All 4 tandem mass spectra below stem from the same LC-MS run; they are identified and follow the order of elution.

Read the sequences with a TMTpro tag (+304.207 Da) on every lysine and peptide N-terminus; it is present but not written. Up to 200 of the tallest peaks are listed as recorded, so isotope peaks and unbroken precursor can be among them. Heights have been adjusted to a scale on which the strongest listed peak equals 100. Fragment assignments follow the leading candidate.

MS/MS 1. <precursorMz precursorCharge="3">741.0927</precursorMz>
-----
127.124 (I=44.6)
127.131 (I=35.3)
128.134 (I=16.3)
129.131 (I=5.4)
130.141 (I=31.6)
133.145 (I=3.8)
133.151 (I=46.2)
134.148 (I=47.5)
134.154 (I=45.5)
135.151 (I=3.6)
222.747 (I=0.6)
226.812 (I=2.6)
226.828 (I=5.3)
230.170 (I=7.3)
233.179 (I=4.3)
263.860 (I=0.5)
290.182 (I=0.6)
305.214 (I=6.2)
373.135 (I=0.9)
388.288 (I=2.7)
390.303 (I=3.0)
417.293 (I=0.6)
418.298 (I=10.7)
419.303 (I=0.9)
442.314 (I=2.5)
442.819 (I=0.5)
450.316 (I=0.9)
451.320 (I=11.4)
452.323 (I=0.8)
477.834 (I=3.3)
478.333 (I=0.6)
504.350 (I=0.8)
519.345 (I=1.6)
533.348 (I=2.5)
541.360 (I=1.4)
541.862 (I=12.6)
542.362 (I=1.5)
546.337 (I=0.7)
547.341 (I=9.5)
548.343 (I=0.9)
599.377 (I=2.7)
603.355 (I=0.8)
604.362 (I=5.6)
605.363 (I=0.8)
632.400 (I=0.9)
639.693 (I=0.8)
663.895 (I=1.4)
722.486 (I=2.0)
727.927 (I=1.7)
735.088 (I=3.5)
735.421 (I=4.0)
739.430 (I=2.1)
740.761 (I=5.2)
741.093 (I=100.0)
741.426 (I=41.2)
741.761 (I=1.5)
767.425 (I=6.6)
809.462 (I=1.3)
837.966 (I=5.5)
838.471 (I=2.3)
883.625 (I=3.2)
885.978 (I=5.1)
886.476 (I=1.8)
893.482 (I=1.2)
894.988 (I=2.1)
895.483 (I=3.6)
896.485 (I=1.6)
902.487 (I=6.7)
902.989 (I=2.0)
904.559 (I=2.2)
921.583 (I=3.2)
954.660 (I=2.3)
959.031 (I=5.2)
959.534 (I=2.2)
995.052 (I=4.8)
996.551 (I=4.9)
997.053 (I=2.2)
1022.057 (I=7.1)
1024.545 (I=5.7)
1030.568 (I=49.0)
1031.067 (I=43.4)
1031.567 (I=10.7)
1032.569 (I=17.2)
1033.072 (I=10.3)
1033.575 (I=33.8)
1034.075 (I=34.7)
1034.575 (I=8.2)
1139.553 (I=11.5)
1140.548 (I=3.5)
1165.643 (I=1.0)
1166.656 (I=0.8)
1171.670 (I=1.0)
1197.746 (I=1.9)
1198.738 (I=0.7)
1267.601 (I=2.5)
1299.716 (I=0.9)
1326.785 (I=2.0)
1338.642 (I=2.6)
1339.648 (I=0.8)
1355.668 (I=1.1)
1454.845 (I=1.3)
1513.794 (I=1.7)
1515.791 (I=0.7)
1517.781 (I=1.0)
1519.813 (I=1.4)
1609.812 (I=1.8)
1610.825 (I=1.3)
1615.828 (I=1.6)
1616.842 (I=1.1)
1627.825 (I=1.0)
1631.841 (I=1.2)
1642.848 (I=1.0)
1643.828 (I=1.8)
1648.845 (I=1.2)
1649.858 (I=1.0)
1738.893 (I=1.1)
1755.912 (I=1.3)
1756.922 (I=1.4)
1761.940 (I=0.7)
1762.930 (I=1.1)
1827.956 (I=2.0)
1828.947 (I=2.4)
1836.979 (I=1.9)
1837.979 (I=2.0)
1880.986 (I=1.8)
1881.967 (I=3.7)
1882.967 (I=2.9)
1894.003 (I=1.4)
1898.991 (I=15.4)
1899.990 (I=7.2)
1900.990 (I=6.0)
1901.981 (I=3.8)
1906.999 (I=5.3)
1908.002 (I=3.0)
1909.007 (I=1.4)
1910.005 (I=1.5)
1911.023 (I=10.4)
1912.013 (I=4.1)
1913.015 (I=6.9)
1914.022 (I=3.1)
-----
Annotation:
- y1, 451.32
- y2, 883.63
- y2^2+, 442.31
- y3, 954.66
- y3^2+, 477.83
- y4^2+, 541.86
- y5, 1197.75
- y5^2+, 599.38
- y6, 1326.79
- y6^2+, 663.90
- y7, 1454.85
- y7^2+, 727.93
- y8^2+, 809.46
- y9^2+, 837.97
- y10^2+, 902.49
- b1, 418.30
- b2, 547.34
- b3, 604.36
- b4, 767.43
- b5, 895.48
- b7, 1139.55
- b8, 1267.60
- b9, 1338.64
- b10^2+, 885.98
- y4-NH3^2+, 533.35
- y10-H2O^2+, 893.48
- a1, 390.30
- a2, 519.35
- a4, 739.43
- prec-H2O^3+, 735.09
- prec^3+, 741.09
- internal QED, 373.14
- internal QAK, 632.40
- cleaved tag, 305.21
- tag reporter, 127.12
- tag reporter, 127.13
- tag reporter, 128.13
- tag reporter, 129.13
- tag reporter, 130.14
- tag reporter, 133.15
- tag reporter, 133.15
- tag reporter, 134.15
- tag reporter, 134.15
- tag reporter, 135.15
- b1 iso1, 419.30
- y2^2+ iso1, 442.82
- y1 iso1, 452.32
- y3^2+ iso1, 478.33
- y4^2+ iso1, 542.36
- b2 iso1, 548.34
- b3 iso1, 605.36
- prec-H2O^3+ iso1, 735.42
- prec^3+ iso1, 741.43
- prec^3+ iso2, 741.76
- y9^2+ iso1, 838.47
- b10^2+ iso1, 886.48
- b5 iso1, 896.49
- y10^2+ iso1, 902.99
- b7 iso1, 1140.55
- b9 iso1, 1339.65
Proposed sequence: LEGYQEDQAKK
Confidence in the match: 99%
Theoretical neutral mass: 2220.2572 Da | Error: -0.4 ppm | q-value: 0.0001 | Order taken from the database: none

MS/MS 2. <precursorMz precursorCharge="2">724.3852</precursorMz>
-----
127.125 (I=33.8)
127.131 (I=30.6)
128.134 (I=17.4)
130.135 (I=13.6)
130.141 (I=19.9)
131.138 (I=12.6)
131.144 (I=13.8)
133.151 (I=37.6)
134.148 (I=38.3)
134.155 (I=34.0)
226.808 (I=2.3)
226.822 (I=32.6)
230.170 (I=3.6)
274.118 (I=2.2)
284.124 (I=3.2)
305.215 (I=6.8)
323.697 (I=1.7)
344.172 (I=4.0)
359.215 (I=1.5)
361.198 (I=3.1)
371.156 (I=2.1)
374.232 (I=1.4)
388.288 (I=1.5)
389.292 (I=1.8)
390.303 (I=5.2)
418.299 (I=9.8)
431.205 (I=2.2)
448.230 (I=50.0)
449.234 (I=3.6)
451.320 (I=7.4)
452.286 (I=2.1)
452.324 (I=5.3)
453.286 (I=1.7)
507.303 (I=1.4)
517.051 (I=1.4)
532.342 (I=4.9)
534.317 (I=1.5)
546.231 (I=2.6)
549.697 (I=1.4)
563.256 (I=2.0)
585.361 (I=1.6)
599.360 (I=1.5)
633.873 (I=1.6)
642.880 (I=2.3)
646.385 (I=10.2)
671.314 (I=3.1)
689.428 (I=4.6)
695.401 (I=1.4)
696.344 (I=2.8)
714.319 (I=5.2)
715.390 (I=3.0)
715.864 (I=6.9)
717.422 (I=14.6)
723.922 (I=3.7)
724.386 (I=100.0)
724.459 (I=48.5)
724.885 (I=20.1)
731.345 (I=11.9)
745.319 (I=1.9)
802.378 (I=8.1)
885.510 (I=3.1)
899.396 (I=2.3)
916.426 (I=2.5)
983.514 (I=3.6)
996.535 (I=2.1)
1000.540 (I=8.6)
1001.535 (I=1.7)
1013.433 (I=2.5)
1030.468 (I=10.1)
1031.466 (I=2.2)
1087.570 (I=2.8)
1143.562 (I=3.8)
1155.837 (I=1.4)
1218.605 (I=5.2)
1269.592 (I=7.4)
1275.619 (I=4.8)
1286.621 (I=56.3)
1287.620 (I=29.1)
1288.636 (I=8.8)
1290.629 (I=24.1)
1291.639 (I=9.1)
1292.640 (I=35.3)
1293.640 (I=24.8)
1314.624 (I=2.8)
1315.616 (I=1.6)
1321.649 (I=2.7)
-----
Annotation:
- y2, 361.20
- y3, 448.23
- y4, 563.26
- y6, 731.35
- y7, 802.38
- y8, 916.43
- y9, 1030.47
- b1, 418.30
- b2, 532.34
- b3, 646.39
- b4, 717.42
- b6, 885.51
- b7, 1000.54
- b8, 1087.57
- y2-NH3, 344.17
- y3-NH3, 431.21
- y4-NH3, 546.23
- y6-NH3, 714.32
- y8-NH3, 899.40
- b7-NH3, 983.51
- a1, 390.30
- a4, 689.43
- prec-NH3^2+, 715.86
- prec^2+, 724.39
- internal SW, 274.12
- internal PAD, 284.12
- internal PADS, 371.16
- cleaved tag, 305.22
- tag reporter, 127.13
- tag reporter, 127.13
- tag reporter, 128.13
- tag reporter, 130.14
- tag reporter, 130.14
- tag reporter, 131.14
- tag reporter, 131.14
- tag reporter, 133.15
- tag reporter, 134.15
- tag reporter, 134.16
- y3 iso1, 449.23
- prec^2+ iso1, 724.89
- b7 iso1, 1001.54
- y9 iso1, 1031.47
Proposed sequence: LNNAPADSWR
Confidence in the match: 99%
Theoretical neutral mass: 1446.7540 Da | Error: +1.3 ppm | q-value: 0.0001 | Order taken from the database: P5-A6, W9-R10

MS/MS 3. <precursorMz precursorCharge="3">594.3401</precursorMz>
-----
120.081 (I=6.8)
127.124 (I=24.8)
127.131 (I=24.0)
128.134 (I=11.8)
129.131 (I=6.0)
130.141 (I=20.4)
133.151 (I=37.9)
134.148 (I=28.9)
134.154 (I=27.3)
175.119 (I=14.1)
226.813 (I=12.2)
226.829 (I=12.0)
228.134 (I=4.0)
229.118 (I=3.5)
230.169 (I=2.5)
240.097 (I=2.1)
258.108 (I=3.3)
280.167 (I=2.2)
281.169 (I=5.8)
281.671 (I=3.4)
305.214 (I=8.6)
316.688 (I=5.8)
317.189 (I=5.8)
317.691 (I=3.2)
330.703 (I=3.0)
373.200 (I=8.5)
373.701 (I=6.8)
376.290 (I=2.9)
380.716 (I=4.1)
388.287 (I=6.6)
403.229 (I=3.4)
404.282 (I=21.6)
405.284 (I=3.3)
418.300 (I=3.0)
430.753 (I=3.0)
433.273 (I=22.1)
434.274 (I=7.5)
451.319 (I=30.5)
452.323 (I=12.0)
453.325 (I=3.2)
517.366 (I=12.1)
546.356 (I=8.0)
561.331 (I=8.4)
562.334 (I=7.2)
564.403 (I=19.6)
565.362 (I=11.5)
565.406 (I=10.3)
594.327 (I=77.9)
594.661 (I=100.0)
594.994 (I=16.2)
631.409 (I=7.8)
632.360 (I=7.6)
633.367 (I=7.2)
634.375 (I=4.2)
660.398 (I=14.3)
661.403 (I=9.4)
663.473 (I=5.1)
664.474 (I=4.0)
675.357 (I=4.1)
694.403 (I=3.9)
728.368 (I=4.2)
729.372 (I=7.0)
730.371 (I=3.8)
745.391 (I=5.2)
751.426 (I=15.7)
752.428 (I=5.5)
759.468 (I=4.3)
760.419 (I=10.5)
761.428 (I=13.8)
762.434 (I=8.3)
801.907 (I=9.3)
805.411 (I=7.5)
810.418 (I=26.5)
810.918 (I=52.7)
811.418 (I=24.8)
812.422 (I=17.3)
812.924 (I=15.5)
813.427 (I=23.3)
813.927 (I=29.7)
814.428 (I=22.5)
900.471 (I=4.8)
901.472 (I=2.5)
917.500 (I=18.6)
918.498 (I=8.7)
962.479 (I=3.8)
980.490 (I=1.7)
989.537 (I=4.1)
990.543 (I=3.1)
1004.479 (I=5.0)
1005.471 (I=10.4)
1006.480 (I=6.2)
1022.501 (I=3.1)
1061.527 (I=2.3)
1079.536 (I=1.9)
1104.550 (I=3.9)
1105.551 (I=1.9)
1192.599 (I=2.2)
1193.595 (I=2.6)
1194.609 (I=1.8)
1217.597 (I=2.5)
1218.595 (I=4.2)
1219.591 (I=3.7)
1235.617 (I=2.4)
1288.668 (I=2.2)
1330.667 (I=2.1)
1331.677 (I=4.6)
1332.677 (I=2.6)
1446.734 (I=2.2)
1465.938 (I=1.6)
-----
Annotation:
- y1, 451.32
- y2, 565.36
- y3, 694.40
- y4, 751.43
- b1, 404.28
- b2, 517.37
- b3, 631.41
- b6, 917.50
- b6-NH3, 900.47
- a1, 376.29
- cleaved tag, 305.21
- tag reporter, 127.12
- tag reporter, 127.13
- tag reporter, 128.13
- tag reporter, 129.13
- tag reporter, 130.14
- tag reporter, 133.15
- tag reporter, 134.15
- tag reporter, 134.15
- b1 iso1, 405.28
- y1 iso1, 452.32
- y1 iso2, 453.33
- y4 iso1, 752.43
- b6-NH3 iso1, 901.47
- b6 iso1, 918.50
Proposed sequence: VLNNGDLGENK
Confidence in the match: 99%
Theoretical neutral mass: 1779.9976 Da | Error: +0.5 ppm | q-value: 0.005 | Order taken from the database: N4-D6
Probably co-isolated: QLNVFEGERVER [z=3] - y1 175.12, y3 403.23, b2 546.36, b3 660.40, y6 745.39, b4 759.47

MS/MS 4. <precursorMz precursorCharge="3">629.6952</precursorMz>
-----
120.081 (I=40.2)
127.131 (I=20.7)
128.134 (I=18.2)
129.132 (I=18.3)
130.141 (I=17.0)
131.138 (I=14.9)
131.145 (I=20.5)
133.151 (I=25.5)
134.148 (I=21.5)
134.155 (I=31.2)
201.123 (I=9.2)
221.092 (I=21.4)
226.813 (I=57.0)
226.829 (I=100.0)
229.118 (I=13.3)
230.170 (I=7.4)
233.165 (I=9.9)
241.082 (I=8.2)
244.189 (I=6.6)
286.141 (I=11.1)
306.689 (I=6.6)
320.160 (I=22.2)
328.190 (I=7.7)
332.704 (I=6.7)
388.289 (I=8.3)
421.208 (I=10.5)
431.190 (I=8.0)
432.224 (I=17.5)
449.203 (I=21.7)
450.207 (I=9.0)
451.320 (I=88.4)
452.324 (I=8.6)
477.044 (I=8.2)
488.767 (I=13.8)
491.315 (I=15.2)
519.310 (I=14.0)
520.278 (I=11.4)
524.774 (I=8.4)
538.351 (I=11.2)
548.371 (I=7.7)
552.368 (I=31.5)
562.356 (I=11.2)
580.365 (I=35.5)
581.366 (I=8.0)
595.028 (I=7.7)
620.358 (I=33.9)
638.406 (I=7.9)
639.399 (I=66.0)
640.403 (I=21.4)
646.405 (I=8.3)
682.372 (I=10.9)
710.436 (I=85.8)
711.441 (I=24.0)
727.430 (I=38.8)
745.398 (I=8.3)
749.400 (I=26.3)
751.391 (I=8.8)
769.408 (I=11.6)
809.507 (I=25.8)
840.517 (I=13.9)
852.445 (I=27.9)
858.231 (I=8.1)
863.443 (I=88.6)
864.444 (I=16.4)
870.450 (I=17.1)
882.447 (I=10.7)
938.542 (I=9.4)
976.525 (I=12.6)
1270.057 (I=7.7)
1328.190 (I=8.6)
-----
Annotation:
- y1, 451.32
- y2, 580.37
- y3, 727.43
- y4, 840.52
- b2, 491.32
- b3, 620.36
- b4, 749.40
- b5, 863.44
- b6, 976.53
- y2-H2O, 562.36
- imm. F, 120.08
- tag reporter, 127.13
- tag reporter, 128.13
- tag reporter, 129.13
- tag reporter, 130.14
- tag reporter, 131.14
- tag reporter, 131.15
- tag reporter, 133.15
- tag reporter, 134.15
- tag reporter, 134.16
- y1 iso1, 452.32
- y2 iso1, 581.37
- b5 iso1, 864.44
Proposed sequence: SVEENLALFEK
Confidence in the match: 99%
Theoretical neutral mass: 1886.0646 Da | Error: -0.5 ppm | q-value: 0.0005 | Order taken from the database: S1-V2

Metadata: Peptides were generated by digestion with trypsin. The instrument in this experiment was Orbitrap Fusion Lumos.